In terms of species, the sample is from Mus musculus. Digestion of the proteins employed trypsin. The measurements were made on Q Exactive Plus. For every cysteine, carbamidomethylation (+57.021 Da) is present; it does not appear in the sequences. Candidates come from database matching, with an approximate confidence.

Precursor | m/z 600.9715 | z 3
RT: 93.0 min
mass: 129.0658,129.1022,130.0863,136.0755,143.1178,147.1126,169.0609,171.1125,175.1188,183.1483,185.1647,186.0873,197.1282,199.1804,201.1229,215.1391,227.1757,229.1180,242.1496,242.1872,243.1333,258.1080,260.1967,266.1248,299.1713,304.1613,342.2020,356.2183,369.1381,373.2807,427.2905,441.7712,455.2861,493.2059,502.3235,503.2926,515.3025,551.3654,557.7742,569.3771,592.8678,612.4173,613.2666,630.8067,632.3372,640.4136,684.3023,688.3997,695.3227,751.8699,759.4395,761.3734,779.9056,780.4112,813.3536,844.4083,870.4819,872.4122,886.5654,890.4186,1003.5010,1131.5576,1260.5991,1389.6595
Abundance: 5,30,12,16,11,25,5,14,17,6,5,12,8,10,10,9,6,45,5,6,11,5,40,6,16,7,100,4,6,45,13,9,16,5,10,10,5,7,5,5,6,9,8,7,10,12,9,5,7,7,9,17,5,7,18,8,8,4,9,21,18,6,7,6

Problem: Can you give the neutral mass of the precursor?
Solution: The expression (m/z − 1.00728) × 3 evaluates to 1799.893 Da.

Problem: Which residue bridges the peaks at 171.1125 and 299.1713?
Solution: A difference of 128.0588 is observed; it matches glutamine (Q), residue mass 128.0586.

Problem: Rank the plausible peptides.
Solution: IGQLEEQLEQ(+0.98)EAKER
Conf.: confident
Lower-ranked matches: none

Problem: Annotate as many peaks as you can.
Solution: {"a2": 143.1178, "b2": 171.1125, "y1": 175.1188, "b3": 299.1713, "y2": 304.1613, "y4": 503.2926, "y9-NH3(2+)": 557.7742, "y10(2+)": 630.8067, "y5": 632.3372, "y11(2+)": 695.3227, "y12(2+)": 751.8699, "y6": 761.3734, "y14(2+)": 844.4083, "y7-H2O": 872.4122, "y7": 890.4186, "y8": 1003.5010, "y9": 1131.5576, "y10": 1260.5991, "y11": 1389.6595}

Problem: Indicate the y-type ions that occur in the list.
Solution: y1, y2, y4, y5, y6, y7, y8, y9, y10, y11, y12 and y14.

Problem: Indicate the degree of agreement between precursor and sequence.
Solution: The theoretical value, m/z 600.9707, yields a relative error of +1.4 ppm.

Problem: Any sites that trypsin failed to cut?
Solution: missed=1; after K13.

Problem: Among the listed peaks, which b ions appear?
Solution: b2 and b3.